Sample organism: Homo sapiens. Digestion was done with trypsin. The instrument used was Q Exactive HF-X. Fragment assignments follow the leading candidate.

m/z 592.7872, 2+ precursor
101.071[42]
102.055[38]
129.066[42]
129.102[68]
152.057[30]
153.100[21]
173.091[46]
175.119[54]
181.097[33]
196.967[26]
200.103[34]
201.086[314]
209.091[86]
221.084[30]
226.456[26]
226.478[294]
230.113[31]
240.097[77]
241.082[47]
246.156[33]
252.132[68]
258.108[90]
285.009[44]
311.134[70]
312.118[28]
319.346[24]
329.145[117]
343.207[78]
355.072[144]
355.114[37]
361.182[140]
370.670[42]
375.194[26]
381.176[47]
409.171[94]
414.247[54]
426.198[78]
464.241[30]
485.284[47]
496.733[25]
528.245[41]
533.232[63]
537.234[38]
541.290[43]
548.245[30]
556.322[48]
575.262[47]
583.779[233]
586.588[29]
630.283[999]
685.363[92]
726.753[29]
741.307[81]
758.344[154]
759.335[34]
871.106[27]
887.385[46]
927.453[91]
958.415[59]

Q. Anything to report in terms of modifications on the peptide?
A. The answer is no.

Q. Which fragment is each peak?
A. 101.071 is a_1, 102.055 is immonium E, 175.119 is y_1, 230.113 is a_2, 240.097 is b_2-H2O, 241.082 is b_2-NH3, 246.156 is y_2, 258.108 is b_2, 311.134 is int(QEA-H2O), 329.145 is int(QEA), 343.207 is y_3, 414.247 is y_4, 464.241 is y_10 2+, 485.284 is y_5, 556.322 is y_6, 583.779 is precursor-H2O 2+, 685.363 is y_7, 927.453 is y_10

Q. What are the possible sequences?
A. QEGGQEAAAPAR (99%)

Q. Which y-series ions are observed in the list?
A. y1, y2, y3, y4, y5, y6, y7 and y10.